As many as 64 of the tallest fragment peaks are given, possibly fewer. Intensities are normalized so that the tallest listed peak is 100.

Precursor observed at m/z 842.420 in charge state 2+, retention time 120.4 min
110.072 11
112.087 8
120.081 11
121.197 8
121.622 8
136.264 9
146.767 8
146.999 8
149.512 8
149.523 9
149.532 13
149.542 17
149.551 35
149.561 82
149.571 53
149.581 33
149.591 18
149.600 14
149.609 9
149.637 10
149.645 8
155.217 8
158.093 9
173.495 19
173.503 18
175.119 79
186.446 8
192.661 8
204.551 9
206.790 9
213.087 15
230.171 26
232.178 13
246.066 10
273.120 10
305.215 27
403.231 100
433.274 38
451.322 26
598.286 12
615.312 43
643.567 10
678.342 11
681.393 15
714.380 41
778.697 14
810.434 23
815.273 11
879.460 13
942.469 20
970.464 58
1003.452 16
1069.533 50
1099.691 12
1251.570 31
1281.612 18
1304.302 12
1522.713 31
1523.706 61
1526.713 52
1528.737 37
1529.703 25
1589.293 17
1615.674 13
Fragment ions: y1 = 175.119, y3 = 403.231, y5 = 615.312, y6 = 714.380, y8 = 1003.452, y10 = 1251.570, b1 = 433.274, b3 = 681.393, b5 = 970.464, b6 = 1069.533, b8 = 1281.612, y1-17 = 158.093, y2-17 = 273.120, y5-17 = 598.286, a5 = 942.469, Imm-R-17 = 112.087, Imm-F = 120.081, whole tag = 305.215
First choice: [+304.2071]-QTFC[+57.0215]EVPDLDR
Chance of being right: 99%
Theoretical neutral mass: 1682.8259 Da | Cleavages seen: 6 of 10 | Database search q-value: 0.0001 | Source protein: DNA ligase 1 (Lig1, P37913) | Residues: 503-513 | Precursor neutral mass: 1682.825 Da | Residues the ladder does not order: T2-F3, C4-E5, P7-D8, L9-D10

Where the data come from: Biological source: Mus musculus. The digesting enzyme was trypsin. Acquired on Orbitrap Fusion with HCD.